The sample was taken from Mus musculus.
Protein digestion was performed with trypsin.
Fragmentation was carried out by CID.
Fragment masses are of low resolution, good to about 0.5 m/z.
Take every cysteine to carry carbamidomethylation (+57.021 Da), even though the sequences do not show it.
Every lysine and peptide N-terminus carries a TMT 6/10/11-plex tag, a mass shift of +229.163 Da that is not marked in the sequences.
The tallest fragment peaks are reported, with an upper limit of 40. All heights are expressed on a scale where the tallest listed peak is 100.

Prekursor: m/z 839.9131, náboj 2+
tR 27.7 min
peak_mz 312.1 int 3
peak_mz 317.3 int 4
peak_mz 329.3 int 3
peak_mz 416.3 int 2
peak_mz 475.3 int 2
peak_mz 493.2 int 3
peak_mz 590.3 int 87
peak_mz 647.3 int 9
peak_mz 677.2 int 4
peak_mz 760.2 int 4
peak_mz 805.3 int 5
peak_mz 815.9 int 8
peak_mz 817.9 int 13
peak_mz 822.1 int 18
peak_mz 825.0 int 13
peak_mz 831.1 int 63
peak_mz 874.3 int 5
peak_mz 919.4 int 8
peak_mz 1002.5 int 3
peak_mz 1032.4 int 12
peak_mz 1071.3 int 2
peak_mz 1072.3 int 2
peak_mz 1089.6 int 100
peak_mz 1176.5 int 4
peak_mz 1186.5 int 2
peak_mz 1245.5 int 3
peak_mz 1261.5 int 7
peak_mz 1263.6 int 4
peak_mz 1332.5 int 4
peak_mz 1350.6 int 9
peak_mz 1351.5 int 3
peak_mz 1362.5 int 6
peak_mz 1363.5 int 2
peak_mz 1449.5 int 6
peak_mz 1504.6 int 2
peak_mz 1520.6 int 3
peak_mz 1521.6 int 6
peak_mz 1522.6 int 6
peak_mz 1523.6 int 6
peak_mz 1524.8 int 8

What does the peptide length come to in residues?
It contains 15 residues.

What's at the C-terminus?
Arginine, symbol R.

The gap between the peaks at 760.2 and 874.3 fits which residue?
The step is 114.1; asparagine (N) has residue mass 114.0 and matches it.

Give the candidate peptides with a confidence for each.
  STGDSQNLGSSSPGR, 99%

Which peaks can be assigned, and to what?
312.1 y3-NH3 | 317.3 b1 | 329.3 y3 | 416.3 y4 | 475.3 b3 | 590.3 y6 or b4 | 647.3 y7 | 677.2 b5 | 760.2 y8 | 805.3 b6 | 831.1 p-H2O++ | 874.3 y9 | 919.4 b7 | 1002.5 y10 | 1032.4 b8 | 1089.6 y11 | 1176.5 b10 | 1186.5 y12-H2O | 1245.5 b11-H2O | 1261.5 y13 | 1263.6 b11 | 1332.5 b12-H2O | 1350.6 b12 | 1351.5 b12 13C | 1362.5 y14 | 1363.5 y14 13C | 1504.6 b14

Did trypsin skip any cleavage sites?
No site was missed.

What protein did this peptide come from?
Growth arrest-specific protein 7 (Gas7, Q60780), residues 97 to 111.